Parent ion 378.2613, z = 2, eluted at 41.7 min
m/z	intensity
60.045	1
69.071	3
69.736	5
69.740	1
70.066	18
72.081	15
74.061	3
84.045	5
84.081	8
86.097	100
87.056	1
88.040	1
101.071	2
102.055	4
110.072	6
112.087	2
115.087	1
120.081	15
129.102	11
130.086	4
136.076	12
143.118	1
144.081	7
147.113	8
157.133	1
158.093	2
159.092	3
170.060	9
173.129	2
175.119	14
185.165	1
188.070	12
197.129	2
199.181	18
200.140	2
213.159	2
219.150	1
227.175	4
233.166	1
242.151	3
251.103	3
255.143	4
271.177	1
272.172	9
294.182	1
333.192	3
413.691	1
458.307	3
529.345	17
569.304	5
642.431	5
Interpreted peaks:
175.12 y1
458.31 y4
529.35 y5
642.43 y6
227.18 b2
158.09 y1-NH3
271.18 y2-NH3
199.18 a2
242.15 internal-LAG
86.10 immonium L/I
112.09 immonium R-NH3
Possible peptides:
* ILAGLLR (prob. 60%)
* IIAGLIR (prob. 30%)
I/L variants: identical fragment masses.

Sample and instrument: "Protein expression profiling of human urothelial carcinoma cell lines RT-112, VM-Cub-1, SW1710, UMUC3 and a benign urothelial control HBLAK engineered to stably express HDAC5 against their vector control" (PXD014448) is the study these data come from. The sample was sourced from Homo sapiens. Recorded for this sample: strain: SW1710; material: cultured cells; genotype: empty vector control; health: urothelial carcinoma; medium: DMEM GlutaMAX with 10% fetal calf serum. Protease for the digest: trypsin. Instrument: Q Exactive; fragmentation: HCD.